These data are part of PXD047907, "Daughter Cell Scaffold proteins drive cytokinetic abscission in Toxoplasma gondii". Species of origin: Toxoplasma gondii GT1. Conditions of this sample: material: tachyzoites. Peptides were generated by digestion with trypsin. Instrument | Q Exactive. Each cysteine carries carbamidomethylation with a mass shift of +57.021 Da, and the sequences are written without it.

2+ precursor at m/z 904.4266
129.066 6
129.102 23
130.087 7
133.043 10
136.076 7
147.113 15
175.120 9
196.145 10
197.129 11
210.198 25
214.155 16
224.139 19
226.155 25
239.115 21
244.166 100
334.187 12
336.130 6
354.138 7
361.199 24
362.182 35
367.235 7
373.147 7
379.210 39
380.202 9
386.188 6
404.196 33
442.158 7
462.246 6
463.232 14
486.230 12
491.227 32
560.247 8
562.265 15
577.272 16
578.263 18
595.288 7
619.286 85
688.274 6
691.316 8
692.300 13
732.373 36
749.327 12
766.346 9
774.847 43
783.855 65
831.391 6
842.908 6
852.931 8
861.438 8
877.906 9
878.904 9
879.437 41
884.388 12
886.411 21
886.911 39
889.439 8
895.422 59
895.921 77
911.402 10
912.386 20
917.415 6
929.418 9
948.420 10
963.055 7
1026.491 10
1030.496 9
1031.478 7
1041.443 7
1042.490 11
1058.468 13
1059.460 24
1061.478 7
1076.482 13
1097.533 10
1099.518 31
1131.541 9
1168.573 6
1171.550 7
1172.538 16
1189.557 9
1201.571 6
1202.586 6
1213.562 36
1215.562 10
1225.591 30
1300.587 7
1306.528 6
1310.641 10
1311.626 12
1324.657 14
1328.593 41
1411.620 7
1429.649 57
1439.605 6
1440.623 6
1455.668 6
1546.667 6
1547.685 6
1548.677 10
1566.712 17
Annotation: {"147.113": "y1", "244.166": "y2", "404.196": "y3", "491.227": "y4", "562.265": "y5", "619.286": "y6", "732.373": "y7", "879.437": "y8", "1042.490": "y9", "1099.518": "y10", "1213.562": "y11", "1328.593": "y12", "1429.649": "y13", "1566.712": "y14", "783.855": "y14^2", "379.210": "b3", "595.288": "b5", "766.346": "b7", "929.418": "b8", "1076.482": "b9", "1189.557": "b10", "129.102": "y1-H2O", "130.087": "y1-NH3", "226.155": "y2-H2O", "386.188": "y3-H2O", "861.438": "y8-H2O", "1411.620": "y13-H2O", "1548.677": "y14-H2O", "774.847": "y14-H2O^2", "831.391": "y15-H2O^2", "224.139": "b2-H2O", "361.199": "b3-H2O", "362.182": "b3-NH3", "462.246": "b4-H2O", "463.232": "b4-NH3", "577.272": "b5-H2O", "578.263": "b5-NH3", "691.316": "b6-H2O", "692.300": "b6-NH3", "749.327": "b7-NH3", "911.402": "b8-H2O", "912.386": "b8-NH3", "1058.468": "b9-H2O", "1059.460": "b9-NH3", "1171.550": "b10-H2O", "1172.538": "b10-NH3", "1300.587": "b12-NH3", "1546.667": "b14-H2O", "214.155": "a2", "895.422": "parent-H2O^2", "895.921": "parent-NH3^2", "129.066": "int(GA)", "239.115": "int(HT)", "336.130": "int(HTD-H2O)", "354.138": "int(HTD)", "133.043": "C(cam) immonium", "136.076": "Y immonium"}
Interpretation: QLHTDNGYFIGASCPK, very strong, 99%
Molecular formula: C79H118N22O25S